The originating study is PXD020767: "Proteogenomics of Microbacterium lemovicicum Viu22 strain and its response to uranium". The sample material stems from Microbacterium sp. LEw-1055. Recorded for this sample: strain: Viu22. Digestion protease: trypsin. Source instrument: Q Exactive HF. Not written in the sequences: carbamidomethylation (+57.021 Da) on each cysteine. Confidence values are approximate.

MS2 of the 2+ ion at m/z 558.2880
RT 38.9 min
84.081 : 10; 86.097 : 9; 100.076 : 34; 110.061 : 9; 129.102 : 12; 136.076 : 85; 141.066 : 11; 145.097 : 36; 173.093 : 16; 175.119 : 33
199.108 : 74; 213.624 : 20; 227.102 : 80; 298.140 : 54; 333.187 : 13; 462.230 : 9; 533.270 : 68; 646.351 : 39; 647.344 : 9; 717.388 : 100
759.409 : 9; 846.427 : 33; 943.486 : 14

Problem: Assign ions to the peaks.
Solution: 175.119 -> y1+ | 333.187 -> y3+ | 462.230 -> y4+ | 533.270 -> y5+ | 646.351 -> y6+ | 717.388 -> y7+ | 846.427 -> y8+ | 943.486 -> y9+ | 173.093 -> b2+ | 145.097 -> a2+ | 199.108 -> internal TP | 227.102 -> internal PE | 298.140 -> internal PEA | 86.097 -> imm L/I

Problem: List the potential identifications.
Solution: ATPEALAESAR - almost certain

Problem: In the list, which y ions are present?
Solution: y1, y3, y4, y5, y6, y7, y8 and y9.